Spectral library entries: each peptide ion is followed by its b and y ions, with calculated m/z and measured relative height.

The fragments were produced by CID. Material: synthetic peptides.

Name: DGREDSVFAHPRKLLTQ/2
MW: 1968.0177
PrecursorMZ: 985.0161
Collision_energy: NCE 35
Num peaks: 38
329.16 1 b(3)
361.21 1 y(3)
458.20 7 b(4)
474.29 1 y(4)
489.22 1 b(9)++
532.32 1 y(9)++
573.23 17 b(5)
602.39 1 y(5)
606.28 1 b(11)++
655.39 1 y(11)++
660.26 1 b(6)
684.33 1 b(12)++
698.91 1 y(12)++
748.37 3 b(13)++
756.42 1 y(13)++
758.49 1 y(6)
759.33 2 b(7)
855.54 12 y(7)
861.46 3 b(15)++
898.99 5 y(15)++
906.40 2 b(8)
911.98 12 b(16)++
927.50 100 y(16)++
977.43 2 b(9)
992.60 3 y(8)
1063.64 3 y(9)
1114.49 8 b(10)
1210.71 3 y(10)
1211.54 2 b(11)
1309.77 2 y(11)
1367.65 1 b(12)
1396.81 24 y(12)
1495.74 1 b(13)
1511.83 3 y(13)
1608.82 1 b(14)
1640.88 1 y(14)
1721.91 1 b(15)
1822.96 1 b(16)

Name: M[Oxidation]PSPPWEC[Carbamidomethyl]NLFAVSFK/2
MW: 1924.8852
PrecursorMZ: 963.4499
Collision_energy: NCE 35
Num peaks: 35
294.18 1 y(2)
332.13 2 b(3)
381.21 10 y(3)
429.18 1 b(4)
463.26 1 y(8)++
480.28 5 y(4)
526.23 1 b(5)
543.28 1 y(9)++
551.32 6 y(5)
607.80 1 y(10)++
698.39 7 y(6)
700.84 2 y(11)++
712.31 2 b(6)
749.36 9 y(12)++
797.89 100 y(13)++
811.47 3 y(7)
841.35 40 b(7)
841.41 40 y(14)++
889.93 4 y(15)++
925.51 6 y(8)
1001.39 1 b(8)
1085.54 11 y(9)
1115.43 3 b(9)
1214.59 10 y(10)
1228.51 4 b(10)
1375.58 3 b(11)
1400.67 5 y(11)
1446.62 3 b(12)
1497.72 11 y(12)
1545.69 6 b(13)
1594.77 29 y(13)
1632.72 1 b(14)
1681.80 3 y(14)
1778.86 1 y(15)
1779.79 1 b(15)

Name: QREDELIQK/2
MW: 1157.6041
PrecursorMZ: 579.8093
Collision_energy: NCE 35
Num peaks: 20
251.17 1 y(4)++
275.17 21 y(2)
285.17 4 b(2)
329.64 1 b(5)++
386.19 5 b(6)++
388.26 13 y(3)
414.21 4 b(3)
442.73 7 b(7)++
501.34 30 y(4)
506.76 6 b(8)++
515.78 2 y(8)++
529.24 42 b(4)
630.38 43 y(5)
658.28 28 b(5)
745.41 5 y(6)
771.36 54 b(6)
874.45 6 y(7)
884.45 100 b(7)
1012.51 50 b(8)
1030.55 7 y(8)

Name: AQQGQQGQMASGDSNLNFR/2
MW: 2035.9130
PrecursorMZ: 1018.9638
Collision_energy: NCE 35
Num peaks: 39
322.19 13 y(2)
328.16 5 b(3)
385.18 2 b(4)
436.23 27 y(3)
505.24 1 y(9)++
513.24 9 b(5)
549.31 17 y(4)
606.28 6 y(11)++
641.30 23 b(6)
663.36 20 y(5)
670.31 3 y(12)++
698.32 9 b(7)
750.39 62 y(6)
762.85 2 y(14)++
826.38 25 b(8)
855.39 29 y(16)++
865.42 20 y(7)
919.42 86 y(17)++
922.44 78 y(8)
957.42 34 b(9)
983.45 23 y(18)++
1009.47 100 y(9)
1028.46 7 b(10)
1080.51 80 y(10)
1115.49 20 b(11)
1172.51 7 b(12)
1211.55 66 y(11)
1287.54 26 b(13)
1339.61 9 y(12)
1374.57 6 b(14)
1396.63 56 y(13)
1488.61 9 b(15)
1524.69 24 y(14)
1601.70 13 b(16)
1652.74 2 y(15)
1709.77 14 y(16)
1715.74 5 b(17)
1837.82 1 y(17)
1862.81 5 b(18)

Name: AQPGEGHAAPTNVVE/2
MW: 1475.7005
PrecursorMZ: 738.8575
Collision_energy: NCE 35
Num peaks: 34
247.13 5 y(2)
297.16 1 b(3)
339.15 1 b(7)++
346.20 1 y(3)
354.18 1 b(4)
374.67 1 b(8)++
410.19 1 b(9)++
458.72 1 b(10)++
460.24 1 y(4)
469.24 1 y(9)++
483.22 3 b(5)
497.75 1 y(10)++
540.24 1 b(6)
561.29 1 y(5)
566.26 28 b(12)++
639.31 100 y(13)++
658.34 39 y(6)
665.33 82 b(14)++
677.30 2 b(7)
703.34 1 y(14)++
729.38 1 y(7)
748.34 5 b(8)
800.41 2 y(8)
819.37 45 b(9)
916.43 1 b(10)
937.47 1 y(9)
994.50 4 y(10)
1017.47 3 b(11)
1123.54 1 y(11)
1131.52 6 b(12)
1180.56 1 y(12)
1230.59 17 b(13)
1277.61 26 y(13)
1329.65 1 b(14)

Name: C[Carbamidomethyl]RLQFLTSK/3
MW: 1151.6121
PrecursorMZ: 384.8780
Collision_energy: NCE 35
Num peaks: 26
147.11 5 y(1)
159.07 2 b(2)++
168.10 2 y(3)++
215.62 7 b(3)++
224.64 39 y(4)++
234.14 8 y(2)
279.64 88 b(4)++
298.18 22 y(5)++
317.14 17 b(2)
335.19 100 y(3)
353.18 46 b(5)++
362.21 2 y(6)++
409.72 23 b(6)++
418.75 9 y(7)++
430.22 29 b(3)
448.28 72 y(4)
460.24 4 b(7)++
496.80 2 y(8)++
503.76 1 b(8)++
558.28 43 b(4)
595.34 78 y(5)
705.35 24 b(5)
723.40 2 y(6)
818.43 1 b(6)
836.49 1 y(7)
919.48 1 b(7)

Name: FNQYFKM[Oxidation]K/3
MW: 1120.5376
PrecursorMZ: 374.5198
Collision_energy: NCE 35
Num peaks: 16
147.11 1 y(1)
211.63 1 y(3)++
262.12 12 b(2)
285.16 3 y(4)++
294.15 3 y(2)
366.69 6 y(5)++
390.18 4 b(3)
422.24 33 y(3)
430.72 37 y(6)++
487.74 100 y(7)++
488.22 58 b(7)++
553.24 2 b(4)
569.31 2 y(4)
700.31 1 b(5)
732.37 3 y(5)
828.40 1 b(6)

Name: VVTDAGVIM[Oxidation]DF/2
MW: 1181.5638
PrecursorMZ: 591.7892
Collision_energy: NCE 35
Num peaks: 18
166.09 1 y(1)
199.14 2 b(2)
281.11 6 y(2)
300.19 2 b(3)
415.22 4 b(4)
428.15 23 y(3)
486.26 21 b(5)
541.23 100 y(4)
543.28 11 b(6)
640.30 7 y(5)
642.35 85 b(7)
697.32 21 y(6)
755.43 21 b(8)
768.36 7 y(7)
883.39 4 y(8)
902.47 11 b(9)
984.43 4 y(9)
1017.49 22 b(10)